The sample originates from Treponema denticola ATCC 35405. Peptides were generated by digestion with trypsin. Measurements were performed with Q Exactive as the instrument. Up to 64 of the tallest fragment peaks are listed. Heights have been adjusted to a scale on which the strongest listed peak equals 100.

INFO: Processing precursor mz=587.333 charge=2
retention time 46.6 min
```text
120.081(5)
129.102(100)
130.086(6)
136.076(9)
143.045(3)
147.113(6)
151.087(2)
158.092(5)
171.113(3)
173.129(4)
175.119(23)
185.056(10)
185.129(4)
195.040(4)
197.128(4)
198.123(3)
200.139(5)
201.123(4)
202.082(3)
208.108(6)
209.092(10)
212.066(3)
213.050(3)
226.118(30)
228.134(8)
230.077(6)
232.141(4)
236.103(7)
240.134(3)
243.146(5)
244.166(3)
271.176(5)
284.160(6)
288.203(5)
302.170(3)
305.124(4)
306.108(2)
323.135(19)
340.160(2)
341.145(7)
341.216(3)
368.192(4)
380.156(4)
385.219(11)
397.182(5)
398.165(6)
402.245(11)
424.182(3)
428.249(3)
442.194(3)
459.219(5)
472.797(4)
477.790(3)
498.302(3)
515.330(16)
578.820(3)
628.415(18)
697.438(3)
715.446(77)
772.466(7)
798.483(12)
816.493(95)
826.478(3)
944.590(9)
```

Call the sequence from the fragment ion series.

Precursor: m/z 587.333; charge: 2+; neutral mass: 1172.651 Da.

y ladder, read from the C-terminal end, beginning with water plus a proton (19.018):
y1 175.119: +156.101 = R
y2 288.203: +113.084 = L/I
y3 402.245: +114.042 = N
y4 515.330: +113.085 = L/I
y5 628.415: +113.085 = L/I
y6 715.446: +87.031 = S
y7 816.493: +101.047 = T
y8 944.590: +128.097 = K
Delta (MH+ - last y): 229.07 = a gap (could be D + N, in either order)

b ions read from the N-terminal end; the starting point is a proton (1.007):
b2 230.077: +229.070 = a gap (could be D + N, in either order)
b4 459.219: +229.142 = a gap (could be K + T, in either order)

These singly charged ions give only part of the sequence: [gap 229.070]KTSLLNLR. L stands for leucine or isoleucine, which have the same mass.

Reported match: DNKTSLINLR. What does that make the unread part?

229.070: DN, 229.070 by calculation
Total: 1172.651 Da calculated, 1172.651 Da from the precursor.

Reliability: firm
Fragment ions:
y1-NH3: 158.092
internal SL-CO: 173.129
y1: 175.119
internal IN-CO: 200.139
internal SL: 201.123
a2: 202.082
b2-H2O: 212.066
b2-NH3: 213.050
internal IN: 228.134
b2: 230.077
internal NK: 243.146
y2-NH3: 271.176
internal TSL-H2O: 284.160
y2: 288.203
internal TSL: 302.170
b3-H2O: 340.160
b3-NH3: 341.145
internal LIN: 341.216
y3-NH3: 385.219
y3: 402.245
internal SLIN: 428.249
b4-NH3: 442.194
b4: 459.219
y8^2: 472.797
y4-NH3: 498.302
y4: 515.330
parent-NH3^2: 578.820
y5: 628.415
y6-H2O: 697.438
y6: 715.446
y7-H2O: 798.483
y7: 816.493
y8: 944.590